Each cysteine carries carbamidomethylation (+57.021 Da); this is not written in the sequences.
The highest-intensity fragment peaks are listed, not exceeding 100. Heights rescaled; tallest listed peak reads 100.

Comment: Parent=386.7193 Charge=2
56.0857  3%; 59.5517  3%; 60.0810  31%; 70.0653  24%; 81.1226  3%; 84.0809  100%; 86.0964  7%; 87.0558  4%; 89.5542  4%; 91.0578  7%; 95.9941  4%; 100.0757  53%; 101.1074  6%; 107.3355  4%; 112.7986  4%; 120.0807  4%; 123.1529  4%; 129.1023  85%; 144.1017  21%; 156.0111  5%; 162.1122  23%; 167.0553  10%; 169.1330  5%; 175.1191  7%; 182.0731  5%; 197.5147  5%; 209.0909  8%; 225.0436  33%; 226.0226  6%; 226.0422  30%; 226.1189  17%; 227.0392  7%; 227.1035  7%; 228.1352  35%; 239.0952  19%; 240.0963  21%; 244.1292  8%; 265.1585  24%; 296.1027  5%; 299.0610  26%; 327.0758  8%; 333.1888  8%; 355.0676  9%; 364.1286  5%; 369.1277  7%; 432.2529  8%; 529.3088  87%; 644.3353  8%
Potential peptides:
1. KDPVGTR (prob. 99%)
Modified residues: none
Formula: C32H57N11O11
Mass error: +0.2 ppm
Share of listed intensity explained: 37%
Bond coverage: 5 of 6
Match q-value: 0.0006
Organism: Helicobacter pylori
Order not fixed by the main ion series: G5-T6
Fragment ions:
* 175.1191 = y(1) +R
* 333.1888 = y(3) +GT
* 432.2529 = y(4) +V
* 529.3088 = y(5) +P
* 265.1585 = y(5)²⁺
* 644.3353 = y(6) +D
* 244.1292 = b(2) +KD
* 226.1189 = b(2)-H2O
* 227.1035 = b(2)-NH3
* 101.1074 = a(1)
* 70.0653 = P immonium
* 84.0809 = K-NH3 immonium

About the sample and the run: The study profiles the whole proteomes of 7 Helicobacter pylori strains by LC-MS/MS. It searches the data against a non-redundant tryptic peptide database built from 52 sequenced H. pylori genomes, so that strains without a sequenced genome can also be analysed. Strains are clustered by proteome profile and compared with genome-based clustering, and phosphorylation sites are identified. The protease used was trypsin.